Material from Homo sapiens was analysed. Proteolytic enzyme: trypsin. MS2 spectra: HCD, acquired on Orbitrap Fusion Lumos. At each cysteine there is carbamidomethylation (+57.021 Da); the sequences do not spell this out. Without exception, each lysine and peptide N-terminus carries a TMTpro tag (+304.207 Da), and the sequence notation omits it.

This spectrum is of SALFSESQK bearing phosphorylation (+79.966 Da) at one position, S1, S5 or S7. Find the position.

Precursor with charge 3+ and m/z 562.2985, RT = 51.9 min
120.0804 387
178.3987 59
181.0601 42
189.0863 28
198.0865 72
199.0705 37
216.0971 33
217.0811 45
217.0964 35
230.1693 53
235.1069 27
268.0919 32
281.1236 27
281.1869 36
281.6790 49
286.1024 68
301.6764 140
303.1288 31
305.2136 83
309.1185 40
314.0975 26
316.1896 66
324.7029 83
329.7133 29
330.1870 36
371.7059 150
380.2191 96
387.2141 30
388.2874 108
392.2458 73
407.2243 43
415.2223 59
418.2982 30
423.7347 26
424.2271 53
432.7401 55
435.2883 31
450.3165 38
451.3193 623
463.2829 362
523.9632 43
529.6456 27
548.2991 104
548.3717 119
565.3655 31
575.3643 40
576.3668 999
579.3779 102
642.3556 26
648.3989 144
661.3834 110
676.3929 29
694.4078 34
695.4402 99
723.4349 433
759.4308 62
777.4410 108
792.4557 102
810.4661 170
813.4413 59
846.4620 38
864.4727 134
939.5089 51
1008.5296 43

S7 fits b5+ at 810.4661 and b6+ at 939.5089; the alternative, S5, fails to. With the modification on S7 there is a fit to b2+ at 463.2829, b3+ at 576.3668 and b4+ at 723.4349; with it on S1 there is not. With the modification at S7, the peptide reads SALFSES[+79.9663]QK.

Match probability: 99%
Assigned peaks: 576.37 [b3+], 451.32 [y1+], 723.43 [b4+], 120.08 [imm. F], 463.28 [b2+], 810.47 [b5+], 648.40 [y3-H3PO4+], 864.47 [y5-H3PO4+], 548.37 [a3+], 777.44 [y4-H3PO4+], 579.38 [y2+], 792.46 [b5-H2O+], 695.44 [a4+], 305.21 [tag ion], 324.70 [y3-H3PO4++], 392.25 [b1+], 432.74 [y5-H3PO4++], 939.51 [b6+], 281.68 [y2-NH3++], 217.08 [int(SE)], 1008.53 [b7-H3PO4+], 199.07 [int(SE-H2O)], 217.10 [int(FS-H2O)], 435.29 [a2+], 189.09 [int(SE-CO)], 235.11 [int(FS)]